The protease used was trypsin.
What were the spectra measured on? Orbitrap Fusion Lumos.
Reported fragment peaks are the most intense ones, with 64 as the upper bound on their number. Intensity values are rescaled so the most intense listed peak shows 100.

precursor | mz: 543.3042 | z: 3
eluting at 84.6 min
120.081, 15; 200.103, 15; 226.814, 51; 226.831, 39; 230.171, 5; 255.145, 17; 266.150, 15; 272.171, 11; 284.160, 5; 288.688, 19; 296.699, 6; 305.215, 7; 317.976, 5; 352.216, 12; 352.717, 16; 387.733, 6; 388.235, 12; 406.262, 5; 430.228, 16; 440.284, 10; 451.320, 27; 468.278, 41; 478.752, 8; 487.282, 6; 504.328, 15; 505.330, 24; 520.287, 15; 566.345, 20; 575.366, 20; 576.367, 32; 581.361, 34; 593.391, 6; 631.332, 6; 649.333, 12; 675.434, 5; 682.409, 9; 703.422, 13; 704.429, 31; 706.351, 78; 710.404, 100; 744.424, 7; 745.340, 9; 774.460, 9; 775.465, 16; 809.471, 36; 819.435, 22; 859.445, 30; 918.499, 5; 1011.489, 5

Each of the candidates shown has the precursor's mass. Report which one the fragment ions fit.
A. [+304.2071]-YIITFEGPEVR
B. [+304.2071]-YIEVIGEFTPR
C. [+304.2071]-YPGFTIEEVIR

Answer: B
Matched fragment ions of the b and y series: 2 for A, 10 for B and 1 for C.

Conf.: 99%
Annotated peaks:
272.171	y2
520.287	y4
649.333	y5
706.351	y6
819.435	y7
918.499	y8
468.278	b1
581.361	b2
710.404	b3
809.471	b4
255.145	y2-NH3
440.284	a1
682.409	a3
120.081	imm. F
305.215	tag ion